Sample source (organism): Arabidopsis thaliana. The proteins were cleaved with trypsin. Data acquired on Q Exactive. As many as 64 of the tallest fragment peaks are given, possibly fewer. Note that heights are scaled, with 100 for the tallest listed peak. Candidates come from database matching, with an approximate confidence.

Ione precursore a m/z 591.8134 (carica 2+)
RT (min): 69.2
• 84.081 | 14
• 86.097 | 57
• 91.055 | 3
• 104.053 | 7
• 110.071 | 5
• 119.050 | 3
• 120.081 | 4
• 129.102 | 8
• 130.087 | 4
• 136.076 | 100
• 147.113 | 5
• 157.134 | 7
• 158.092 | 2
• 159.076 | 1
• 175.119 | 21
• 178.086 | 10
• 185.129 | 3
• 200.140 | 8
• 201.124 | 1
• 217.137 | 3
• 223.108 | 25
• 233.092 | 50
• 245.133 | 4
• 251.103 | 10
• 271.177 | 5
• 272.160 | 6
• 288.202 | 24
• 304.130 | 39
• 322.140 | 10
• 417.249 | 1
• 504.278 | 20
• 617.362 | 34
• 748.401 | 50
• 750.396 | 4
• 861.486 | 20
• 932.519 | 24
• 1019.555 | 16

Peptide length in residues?
Peptide length = 10 residues.

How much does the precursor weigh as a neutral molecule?
The value is 1181.612 Da, the product of (m/z − 1.00728) and 2.

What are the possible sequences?
YSALMLSELR
Reliability: almost certain, 99%

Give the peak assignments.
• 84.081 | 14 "?"
• 86.097 | 57 "immonium L/I"
• 91.055 | 3 "?"
• 104.053 | 7 "immonium M"
• 110.071 | 5 "?"
• 119.050 | 3 "?"
• 120.081 | 4 "?"
• 129.102 | 8 "?"
• 130.087 | 4 "?"
• 136.076 | 100 "immonium Y"
• 147.113 | 5 "?"
• 157.134 | 7 "AL-CO internal"
• 158.092 | 2 "y1-NH3"
• 159.076 | 1 "SA internal"
• 175.119 | 21 "y1"
• 178.086 | 10 "?"
• 185.129 | 3 "AL internal"
• 200.140 | 8 "?"
• 201.124 | 1 "LS internal"
• 217.137 | 3 "LM-CO internal"
• 223.108 | 25 "a2"
• 233.092 | 50 "b2-H2O"
• 245.133 | 4 "LM internal"
• 251.103 | 10 "b2"
• 271.177 | 5 "y2-NH3"
• 272.160 | 6 "SAL internal"
• 288.202 | 24 "y2"
• 304.130 | 39 "b3-H2O"
• 322.140 | 10 "b3"
• 417.249 | 1 "y3"
• 504.278 | 20 "y4"
• 617.362 | 34 "y5"
• 748.401 | 50 "y6"
• 750.396 | 4 "?"
• 861.486 | 20 "y7"
• 932.519 | 24 "y8"
• 1019.555 | 16 "y9"

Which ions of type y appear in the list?
y1, y2, y3, y4, y5, y6, y7, y8 and y9.

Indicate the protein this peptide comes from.
Vacuolar protein sorting-associated protein 35B (VPS35B, F4I0P8), residues 43 to 52 (other genes whose proteins hold it: 3).